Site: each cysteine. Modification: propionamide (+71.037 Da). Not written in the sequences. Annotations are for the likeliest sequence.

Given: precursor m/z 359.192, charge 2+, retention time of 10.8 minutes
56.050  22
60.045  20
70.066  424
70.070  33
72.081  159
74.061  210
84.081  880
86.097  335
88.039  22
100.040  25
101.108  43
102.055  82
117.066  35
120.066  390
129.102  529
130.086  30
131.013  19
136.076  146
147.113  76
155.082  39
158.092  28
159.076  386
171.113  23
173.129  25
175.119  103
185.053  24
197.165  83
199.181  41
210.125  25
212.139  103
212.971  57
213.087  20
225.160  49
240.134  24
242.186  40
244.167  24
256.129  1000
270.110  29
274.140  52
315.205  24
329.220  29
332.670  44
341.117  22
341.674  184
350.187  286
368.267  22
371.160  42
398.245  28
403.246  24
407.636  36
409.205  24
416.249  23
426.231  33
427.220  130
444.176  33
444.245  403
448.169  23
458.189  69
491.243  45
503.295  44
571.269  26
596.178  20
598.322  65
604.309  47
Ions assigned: 120.066 = y1 +T, 274.140 = y3 +PG, 242.186 = b2 +KL, 329.220 = b3 +S, 444.245 = b4 +D, 598.322 = b6 +PG, 102.055 = y1-H2O, 159.076 = y2-H2O, 256.129 = y3-H2O, 371.160 = y4-H2O, 458.189 = y5-H2O, 571.269 = y6-H2O, 225.160 = b2-NH3, 426.231 = b4-H2O, 427.220 = b4-NH3, 101.108 = a1, 416.249 = a4, 350.187 = p-H2O++, 155.082 = internal PG, 213.087 = internal DP, 270.110 = internal DPG, 60.045 = imm(S), 70.066 = imm(P), 74.061 = imm(T), 84.081 = imm(K-NH3), 86.097 = imm(L/I), 88.039 = imm(D)
Sequence: KLSDPGT
Confidence: fairly confident
Other contenders: -
Mods: none
Explained intensity: 69%
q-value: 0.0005
Protein match: Cytochrome P450 family 4 subfamily A member 59 (CYP4A11, A0ABI0NZF4)
Taxon: Bos taurus
Neutral mass: 716.369 Da

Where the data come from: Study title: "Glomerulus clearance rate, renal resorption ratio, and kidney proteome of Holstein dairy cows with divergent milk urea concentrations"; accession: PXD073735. The sample was sourced from Bos taurus. Experimental condition: strain: German Holstein; material: kidney cortex and medulla; medium: total mixed ration, 15% crude protein. Proteolytic enzyme: trypsin. Data acquired on Q Exactive HF.